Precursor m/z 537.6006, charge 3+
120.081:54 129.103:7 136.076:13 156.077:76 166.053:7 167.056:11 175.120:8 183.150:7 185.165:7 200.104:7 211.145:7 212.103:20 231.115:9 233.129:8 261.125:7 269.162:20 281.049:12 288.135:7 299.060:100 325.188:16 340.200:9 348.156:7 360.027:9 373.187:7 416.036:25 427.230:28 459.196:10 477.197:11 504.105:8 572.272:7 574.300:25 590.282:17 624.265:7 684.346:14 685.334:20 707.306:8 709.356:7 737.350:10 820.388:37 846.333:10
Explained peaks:
120.081 → imm. F
136.076 → imm. Y
156.077 → y1
183.150 → a2
200.104 → int AQ
211.145 → b2
233.129 → int PY-28
261.125 → int PY
269.162 → y2
340.200 → y3
348.156 → int PYS
427.230 → y4
477.197 → int PYSE
572.272 → b5-18
574.300 → y5
590.282 → b5
624.265 → int PYSEF
684.346 → y6-18
685.334 → y6-17
709.356 → a6
737.350 → b6
820.388 → b7-18
Sequences that fit:
  LPYSEFTAQFSALH (0.99)
PTMs: none; Molecular formula: C76H107N17O22; Bonds covered: 8 of 13; Source protein: Biotin carboxylase (SMACR_09567, A0A8S8ZG96); Precursor neutral mass: 1609.780 Da; Peptide ends: one end was not made by the enzyme

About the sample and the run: The sample derives from Sordaria macrospora. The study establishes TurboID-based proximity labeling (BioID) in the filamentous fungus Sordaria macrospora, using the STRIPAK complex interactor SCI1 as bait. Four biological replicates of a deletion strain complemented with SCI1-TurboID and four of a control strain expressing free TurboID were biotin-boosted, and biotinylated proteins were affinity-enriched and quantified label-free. Conditions of this sample: material: mycelium; medium: Sordaria Westergaard's medium with 50 nM biotin and 40 mg/L arginine; time: 4 days growth; treatment: biotin boost 10 µM, 30 min; extract: biotin affinity purification (Strep-Tactin). Protein cleavage by trypsin. Source instrument: Q Exactive HF. The software merged each recognised isotope cluster into one peak at charge 1.